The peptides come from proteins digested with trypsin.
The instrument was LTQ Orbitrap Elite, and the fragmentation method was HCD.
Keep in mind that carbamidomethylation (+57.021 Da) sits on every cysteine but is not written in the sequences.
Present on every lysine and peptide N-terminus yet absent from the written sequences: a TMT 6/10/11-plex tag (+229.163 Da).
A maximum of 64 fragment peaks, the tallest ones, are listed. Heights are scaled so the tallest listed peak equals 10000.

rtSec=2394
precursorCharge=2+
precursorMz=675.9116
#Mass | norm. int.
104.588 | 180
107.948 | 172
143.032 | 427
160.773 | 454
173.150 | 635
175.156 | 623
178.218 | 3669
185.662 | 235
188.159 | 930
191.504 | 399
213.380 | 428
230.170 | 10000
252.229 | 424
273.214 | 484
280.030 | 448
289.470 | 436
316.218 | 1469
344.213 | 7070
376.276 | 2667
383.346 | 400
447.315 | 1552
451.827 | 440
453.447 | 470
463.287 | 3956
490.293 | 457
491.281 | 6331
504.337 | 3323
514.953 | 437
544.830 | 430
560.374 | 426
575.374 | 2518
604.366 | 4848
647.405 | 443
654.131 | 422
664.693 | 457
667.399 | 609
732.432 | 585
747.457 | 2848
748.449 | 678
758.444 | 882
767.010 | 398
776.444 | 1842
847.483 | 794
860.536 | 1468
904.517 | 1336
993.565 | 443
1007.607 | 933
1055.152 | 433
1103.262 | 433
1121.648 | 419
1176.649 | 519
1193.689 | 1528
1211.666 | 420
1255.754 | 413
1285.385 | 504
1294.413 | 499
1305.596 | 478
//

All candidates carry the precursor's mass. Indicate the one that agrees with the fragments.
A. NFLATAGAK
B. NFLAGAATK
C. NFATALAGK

Answer: A (NFLATAGAK).

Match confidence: 99%
Ions assigned: 230.170 whole tag; 316.218 a(1)+; 344.213 b(1)+; 376.276 y(1)+; 447.315 y(2)+; 463.287 a(2)+; 491.281 b(2)+; 504.337 y(3)+; 575.374 y(4)+; 604.366 b(3)+; 667.399 precursor-NH3++; 747.457 y(6)+; 758.444 b(5)-H2O+; 776.444 b(5)+; 847.483 b(6)+; 860.536 y(7)+; 904.517 b(7)+; 1007.607 y(8)+